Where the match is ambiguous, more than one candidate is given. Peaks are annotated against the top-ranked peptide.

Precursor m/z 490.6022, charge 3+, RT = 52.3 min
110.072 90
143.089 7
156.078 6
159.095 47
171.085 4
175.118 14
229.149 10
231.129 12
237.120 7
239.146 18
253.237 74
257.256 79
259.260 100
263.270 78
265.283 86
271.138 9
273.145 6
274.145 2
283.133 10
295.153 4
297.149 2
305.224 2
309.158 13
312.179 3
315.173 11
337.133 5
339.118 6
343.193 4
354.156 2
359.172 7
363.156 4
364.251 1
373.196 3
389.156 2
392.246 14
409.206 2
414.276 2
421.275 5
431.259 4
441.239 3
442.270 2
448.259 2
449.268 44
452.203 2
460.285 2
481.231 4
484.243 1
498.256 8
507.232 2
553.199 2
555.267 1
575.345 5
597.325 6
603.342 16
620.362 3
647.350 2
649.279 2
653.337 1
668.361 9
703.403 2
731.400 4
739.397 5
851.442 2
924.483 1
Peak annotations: y1 +R (175.118); y2 +H (312.179); y3 +W (498.256); y4 +V (597.325); y5 +A (668.361); y6 +A (739.397); y8 +GQ (924.483); b1 +(tmtpro)-S (392.246); b2 +G (449.268); b4 +PG (603.342); b5 +Q (731.400); y2-NH3 (295.153); y3-NH3 (481.231); b2-H2O (431.259); a1 (364.251); a2 (421.275); a4 (575.345); a5 (703.403); int QAA (271.138); imm H (110.072)
First choice: (tmtpro)-SGPGQAAVWHR (99%)
Mods: a TMTpro tag on the N-terminus; Chemical formula: C59[13C]7H101N19[15N]2O17; Theoretical neutral mass: 1468.7860 Da; Mass error: -0.8 ppm; Intensity explained: 28%; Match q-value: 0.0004; Residues the ladder does not order: none

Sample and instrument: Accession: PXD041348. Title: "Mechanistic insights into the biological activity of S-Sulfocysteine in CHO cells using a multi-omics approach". Taxon: Cricetulus griseus. Experimental condition: run type: fraction series; strain: CHO-K1 GS; material: cells; extract: tryptic peptides, high pH reversed-phase fraction; fraction: fraction 3. Digested with trypsin. Instrument | timsTOF Pro.